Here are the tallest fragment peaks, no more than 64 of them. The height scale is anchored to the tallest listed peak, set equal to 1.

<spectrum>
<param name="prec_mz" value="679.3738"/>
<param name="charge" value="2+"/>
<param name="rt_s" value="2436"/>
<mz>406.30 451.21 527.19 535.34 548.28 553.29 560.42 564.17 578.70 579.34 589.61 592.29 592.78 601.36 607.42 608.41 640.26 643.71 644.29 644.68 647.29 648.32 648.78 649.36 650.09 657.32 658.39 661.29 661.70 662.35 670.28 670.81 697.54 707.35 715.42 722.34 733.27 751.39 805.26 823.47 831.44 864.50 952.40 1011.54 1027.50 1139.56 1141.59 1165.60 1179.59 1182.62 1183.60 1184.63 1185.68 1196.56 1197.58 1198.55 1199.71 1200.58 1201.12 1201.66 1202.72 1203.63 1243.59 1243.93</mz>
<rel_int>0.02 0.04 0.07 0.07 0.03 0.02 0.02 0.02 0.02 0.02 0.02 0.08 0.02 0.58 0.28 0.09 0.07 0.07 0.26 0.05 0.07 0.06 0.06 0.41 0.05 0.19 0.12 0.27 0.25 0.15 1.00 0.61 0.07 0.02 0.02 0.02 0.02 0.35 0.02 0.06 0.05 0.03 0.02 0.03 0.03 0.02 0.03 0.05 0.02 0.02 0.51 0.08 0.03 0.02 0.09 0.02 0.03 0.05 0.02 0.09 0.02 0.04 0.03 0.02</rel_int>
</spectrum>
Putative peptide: (tmtpro)-TETDIYRR - secure, 99%
Modified residues: a TMTpro tag on the N-terminus | Mass error: +0.6 ppm | Matched intensity: 37% | Backbone bonds with an ion: 6 of 7 | Source protein: TolB protein (KY5_0227c, A0A291Q171) | Observed mass: 1356.733 Da
Peak identities: 670.28: prec-H2O++; 1183.60: b_7; 751.39: b_4; 607.42: y_4; 592.29: b_7++; 1184.63: b_7 M+1; 535.34: b_2; 823.47: y_6; 1165.60: b_7-H2O; 1027.50: b_6; 864.50: b_5; 406.30: b_1

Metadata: organism=Streptomyces formicae. Recorded for this sample: material: whole-cell biomass; medium: SFM agar; time: 5 days growth. Cleaved with trypsin. MS2 spectra: CID, acquired on Orbitrap Eclipse. Fragment m/z values are accurate only to about 0.5.